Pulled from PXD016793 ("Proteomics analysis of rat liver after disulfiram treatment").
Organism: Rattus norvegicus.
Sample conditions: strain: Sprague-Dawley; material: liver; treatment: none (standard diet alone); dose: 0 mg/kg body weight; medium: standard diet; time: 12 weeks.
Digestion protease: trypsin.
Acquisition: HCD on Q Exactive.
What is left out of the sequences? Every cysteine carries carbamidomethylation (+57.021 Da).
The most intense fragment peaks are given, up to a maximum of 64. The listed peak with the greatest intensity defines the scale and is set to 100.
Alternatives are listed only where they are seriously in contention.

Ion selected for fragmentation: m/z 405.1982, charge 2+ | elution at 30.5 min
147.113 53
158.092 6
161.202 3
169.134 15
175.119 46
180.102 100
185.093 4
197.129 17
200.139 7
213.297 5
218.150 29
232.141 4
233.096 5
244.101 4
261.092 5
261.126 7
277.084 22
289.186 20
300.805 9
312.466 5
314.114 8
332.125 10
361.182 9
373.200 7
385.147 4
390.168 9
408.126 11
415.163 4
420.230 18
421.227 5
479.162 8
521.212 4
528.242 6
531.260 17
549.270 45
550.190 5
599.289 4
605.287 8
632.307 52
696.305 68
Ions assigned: 147.113: y1 +K, 218.150: y2 +A, 289.186: y3 +A, 420.230: y4 +M, 549.270: y5 +E, 696.305: y6 +M(+15.99), 261.126: b2 +IM(+15.99), 390.168: b3 +E, 521.212: b4 +M, 200.139: y2-18, 531.260: y5-18, 632.307: y6-64, 197.129: b2-64, 599.289: b6-64, 373.200: p-64^2+, 233.096: int(EM-28), 261.092: int(EM), 277.084: int(M(+15.99)E), 314.114: int(EMA-18), 332.125: int(EMA), 408.126: int(M(+15.99)EM), 479.162: int(M(+15.99)EMA)
Best hit: IM(+15.99)EMAAK
Confidence: firm
Mods: oxidation on M2
Elemental formula: C33H60N8O11S2
Calculated monoisotopic mass: 808.3823 Da
Share of listed intensity explained: 64%
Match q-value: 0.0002
Source protein: 4-trimethylaminobutyraldehyde dehydrogenase (Aldh9a1, Q9JLJ3)
Organism: Rattus norvegicus
Neutral mass: 808.382 Da
Residues the ladder does not order: none